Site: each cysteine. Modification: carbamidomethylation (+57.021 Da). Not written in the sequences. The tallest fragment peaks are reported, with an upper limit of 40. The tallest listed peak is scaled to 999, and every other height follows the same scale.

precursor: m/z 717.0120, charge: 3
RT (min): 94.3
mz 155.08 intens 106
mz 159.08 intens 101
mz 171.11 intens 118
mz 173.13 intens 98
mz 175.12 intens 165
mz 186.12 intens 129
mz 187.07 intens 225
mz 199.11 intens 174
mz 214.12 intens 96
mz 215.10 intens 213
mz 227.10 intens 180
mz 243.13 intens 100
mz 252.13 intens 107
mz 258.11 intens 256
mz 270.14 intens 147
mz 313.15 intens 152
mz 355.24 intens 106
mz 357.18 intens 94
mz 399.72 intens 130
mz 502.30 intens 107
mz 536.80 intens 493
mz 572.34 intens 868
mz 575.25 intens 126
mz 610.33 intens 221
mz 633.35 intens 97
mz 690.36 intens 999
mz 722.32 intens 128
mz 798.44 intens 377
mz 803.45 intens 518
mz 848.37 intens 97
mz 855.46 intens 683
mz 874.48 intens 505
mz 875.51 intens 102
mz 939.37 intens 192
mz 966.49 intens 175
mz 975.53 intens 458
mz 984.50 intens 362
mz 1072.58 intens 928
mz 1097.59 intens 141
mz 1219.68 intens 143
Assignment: DAAVM[Oxidation]AFGCILEGPEPSQLK, 0.99
PTMs: oxidation on M5; Theoretical neutral mass: 2148.0231 Da; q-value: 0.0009; Organism: Homo sapiens; Measured neutral mass: 2148.014 Da; Order not fixed by the main ion series: D1-A2, M5-A6, G8-C9, P14-E15, P16-K20
Peak identities:
mz 155.08 intens 106 none
mz 159.08 intens 101 a2
mz 171.11 intens 118 none
mz 173.13 intens 98 none
mz 175.12 intens 165 none
mz 186.12 intens 129 none
mz 187.07 intens 225 b2
mz 199.11 intens 174 none
mz 214.12 intens 96 none
mz 215.10 intens 213 none
mz 227.10 intens 180 none
mz 243.13 intens 100 none
mz 252.13 intens 107 none
mz 258.11 intens 256 b3
mz 270.14 intens 147 none
mz 313.15 intens 152 internal PSQ
mz 355.24 intens 106 none
mz 357.18 intens 94 b4
mz 399.72 intens 130 y7^2
mz 502.30 intens 107 none
mz 536.80 intens 493 none
mz 572.34 intens 868 y5
mz 575.25 intens 126 b6
mz 610.33 intens 221 none
mz 633.35 intens 97 none
mz 690.36 intens 999 none
mz 722.32 intens 128 b7
mz 798.44 intens 377 y7
mz 803.45 intens 518 none
mz 848.37 intens 97 none
mz 855.46 intens 683 y8
mz 874.48 intens 505 none
mz 875.51 intens 102 none
mz 939.37 intens 192 b9
mz 966.49 intens 175 y9-H2O
mz 975.53 intens 458 none
mz 984.50 intens 362 y9
mz 1072.58 intens 928 none
mz 1097.59 intens 141 y10
mz 1219.68 intens 143 none

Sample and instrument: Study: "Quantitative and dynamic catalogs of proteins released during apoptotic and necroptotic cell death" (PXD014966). The sample was prepared from Homo sapiens. The study maps proteins released by human myeloid cells undergoing TNF-induced apoptosis or necroptosis using label-free proteomics in time-course experiments. These runs are total proteomes of cells treated with vehicle, a caspase inhibitor, or TNF plus a SMAC mimetic for 1 to 7 hours. Sample details: time: 7 h; method: label-free. The digestion used trypsin. Fragmentation type: HCD.